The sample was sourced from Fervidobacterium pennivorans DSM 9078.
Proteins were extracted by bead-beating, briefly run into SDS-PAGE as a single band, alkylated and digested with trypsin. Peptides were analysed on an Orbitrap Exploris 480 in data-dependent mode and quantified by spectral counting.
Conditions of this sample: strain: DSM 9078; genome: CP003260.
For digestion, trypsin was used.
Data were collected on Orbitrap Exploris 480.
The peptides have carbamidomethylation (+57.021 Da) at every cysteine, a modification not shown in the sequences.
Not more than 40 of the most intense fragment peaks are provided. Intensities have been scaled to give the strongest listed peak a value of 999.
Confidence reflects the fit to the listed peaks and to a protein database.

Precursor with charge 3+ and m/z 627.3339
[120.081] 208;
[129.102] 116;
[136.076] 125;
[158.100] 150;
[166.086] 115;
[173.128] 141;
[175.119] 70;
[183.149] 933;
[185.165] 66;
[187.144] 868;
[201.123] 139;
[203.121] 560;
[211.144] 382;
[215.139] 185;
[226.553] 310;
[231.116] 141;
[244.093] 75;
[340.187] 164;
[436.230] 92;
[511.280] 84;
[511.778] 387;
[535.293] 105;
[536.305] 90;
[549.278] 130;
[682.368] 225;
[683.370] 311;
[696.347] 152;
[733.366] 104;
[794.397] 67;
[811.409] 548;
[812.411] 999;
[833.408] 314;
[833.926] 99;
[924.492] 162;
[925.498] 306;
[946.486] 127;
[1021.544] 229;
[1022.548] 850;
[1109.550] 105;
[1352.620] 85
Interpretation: TLSLLNEYLHFGGYPR
Est. probability: 0.90
PTMs: none
Formula: C88H130N22O24
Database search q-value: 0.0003
From protein: ATPase (AAA+ superfamily) (Ferpe_0732, H9UBF9)
Observed mass: 1878.980 Da
Explained peaks:
a2 187.144
y7 833.408
Imm-F 120.081
b2 215.139
y6 696.347
y5 549.278
y8 946.486
Imm-Y 136.076
y9 1109.550
y12++ 733.366
y11 1352.620
y1 175.119